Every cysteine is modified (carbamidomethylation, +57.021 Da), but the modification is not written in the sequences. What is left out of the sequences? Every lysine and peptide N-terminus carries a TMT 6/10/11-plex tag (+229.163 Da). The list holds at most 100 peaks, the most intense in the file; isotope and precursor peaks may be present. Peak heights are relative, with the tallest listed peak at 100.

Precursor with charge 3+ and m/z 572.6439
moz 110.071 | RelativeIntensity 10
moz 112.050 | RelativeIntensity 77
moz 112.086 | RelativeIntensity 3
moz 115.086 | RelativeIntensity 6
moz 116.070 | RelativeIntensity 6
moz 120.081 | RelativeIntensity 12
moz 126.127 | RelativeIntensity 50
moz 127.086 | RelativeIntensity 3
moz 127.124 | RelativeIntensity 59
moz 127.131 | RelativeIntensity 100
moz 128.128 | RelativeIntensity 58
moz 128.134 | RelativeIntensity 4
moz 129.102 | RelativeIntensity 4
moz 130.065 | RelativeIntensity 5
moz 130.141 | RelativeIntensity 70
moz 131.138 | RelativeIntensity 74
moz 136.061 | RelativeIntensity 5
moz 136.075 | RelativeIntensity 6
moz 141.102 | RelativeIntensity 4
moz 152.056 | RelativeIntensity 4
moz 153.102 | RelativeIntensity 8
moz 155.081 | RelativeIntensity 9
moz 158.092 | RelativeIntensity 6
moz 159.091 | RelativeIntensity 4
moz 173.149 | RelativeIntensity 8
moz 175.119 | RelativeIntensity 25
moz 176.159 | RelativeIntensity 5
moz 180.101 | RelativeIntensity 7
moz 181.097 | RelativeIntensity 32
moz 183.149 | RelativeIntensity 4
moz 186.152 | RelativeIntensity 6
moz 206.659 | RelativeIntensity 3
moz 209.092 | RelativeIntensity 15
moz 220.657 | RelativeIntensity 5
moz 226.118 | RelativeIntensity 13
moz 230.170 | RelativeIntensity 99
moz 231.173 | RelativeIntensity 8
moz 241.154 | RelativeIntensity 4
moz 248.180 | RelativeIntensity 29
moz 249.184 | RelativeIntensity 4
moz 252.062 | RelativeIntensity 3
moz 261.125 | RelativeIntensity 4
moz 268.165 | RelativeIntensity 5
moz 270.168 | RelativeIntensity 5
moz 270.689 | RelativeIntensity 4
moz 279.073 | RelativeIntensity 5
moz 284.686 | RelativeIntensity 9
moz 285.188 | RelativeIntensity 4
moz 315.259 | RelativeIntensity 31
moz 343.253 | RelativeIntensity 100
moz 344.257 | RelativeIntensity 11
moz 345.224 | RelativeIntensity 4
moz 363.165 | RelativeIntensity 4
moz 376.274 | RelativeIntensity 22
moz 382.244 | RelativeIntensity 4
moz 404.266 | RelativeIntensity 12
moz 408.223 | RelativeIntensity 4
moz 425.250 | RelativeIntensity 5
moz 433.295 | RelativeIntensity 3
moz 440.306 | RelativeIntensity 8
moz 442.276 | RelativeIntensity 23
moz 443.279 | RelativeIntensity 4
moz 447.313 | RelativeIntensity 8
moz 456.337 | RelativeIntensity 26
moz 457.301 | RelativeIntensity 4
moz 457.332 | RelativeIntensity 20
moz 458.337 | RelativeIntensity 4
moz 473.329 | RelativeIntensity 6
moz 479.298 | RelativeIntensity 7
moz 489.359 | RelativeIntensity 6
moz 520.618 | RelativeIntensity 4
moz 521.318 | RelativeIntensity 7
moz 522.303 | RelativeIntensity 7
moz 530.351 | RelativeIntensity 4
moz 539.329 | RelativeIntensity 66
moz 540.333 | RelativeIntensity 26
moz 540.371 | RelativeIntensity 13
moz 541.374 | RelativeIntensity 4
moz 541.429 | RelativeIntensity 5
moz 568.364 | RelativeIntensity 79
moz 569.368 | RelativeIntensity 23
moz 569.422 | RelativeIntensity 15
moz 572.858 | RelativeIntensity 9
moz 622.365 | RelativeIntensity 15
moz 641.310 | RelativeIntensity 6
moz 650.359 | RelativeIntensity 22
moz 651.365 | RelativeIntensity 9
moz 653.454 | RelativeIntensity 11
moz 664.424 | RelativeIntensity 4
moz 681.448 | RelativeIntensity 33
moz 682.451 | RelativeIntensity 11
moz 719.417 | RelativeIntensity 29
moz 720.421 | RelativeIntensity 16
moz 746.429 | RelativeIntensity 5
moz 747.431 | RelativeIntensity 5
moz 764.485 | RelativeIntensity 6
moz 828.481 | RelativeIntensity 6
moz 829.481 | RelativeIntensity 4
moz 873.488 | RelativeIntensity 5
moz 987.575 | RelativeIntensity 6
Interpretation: LPQLM[+15.9949]APT[+79.9663]PPGLR [confident]
Matched intensity: 66%
Bond coverage: 9 of 12
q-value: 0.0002
Protein match: Dedicator of cytokinesis protein 6 (DOCK6, Q96HP0)
Position in protein: 2022-2034
Organism: Homo sapiens
Neutral mass: 1714.910 Da
Stretches of unproven order: A6-T8, G11-L12
Fragment assignments: [(112.086, "imm R-NH3"), (126.127, "tag reporter"), (127.124, "tag reporter"), (127.131, "tag reporter"), (128.128, "tag reporter"), (128.134, "tag reporter"), (130.141, "tag reporter"), (131.138, "tag reporter"), (158.092, "y1-NH3"), (175.119, "y1"), (230.170, "whole tag"), (231.173, "whole tag M+1"), (268.165, "internal-PGL"), (270.168, "y5^2"), (315.259, "a1"), (343.253, "b1"), (344.257, "b1 M+1"), (345.224, "y3"), (425.250, "y4-NH3"), (440.306, "b2"), (442.276, "y4"), (443.279, "y4 M+1"), (522.303, "y5-NH3"), (539.329, "y5"), (540.333, "y5 M+1"), (540.371, "a3"), (541.374, "a3 M+1"), (568.364, "b3"), (569.368, "b3 M+1"), (622.365, "y6-H3PO4"), (653.454, "a4"), (664.424, "b4-NH3"), (681.448, "b4"), (682.451, "b4 M+1"), (719.417, "y7-H3PO4"), (720.421, "y7-H3PO4 M+1"), (764.485, "b5-CH4SO"), (828.481, "b5"), (829.481, "b5 M+1")]

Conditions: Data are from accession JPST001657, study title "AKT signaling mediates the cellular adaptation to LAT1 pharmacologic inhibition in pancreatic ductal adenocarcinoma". Sample from Homo sapiens. Cell lysates digested, labelled with tandem mass tags, phosphopeptides enriched by immobilized metal affinity chromatography (stepwise elution fractions); LC-MS/MS on a Q Exactive with MS2-based TMT quantitation. Digestion was done with trypsin. Acquisition was done on Q Exactive.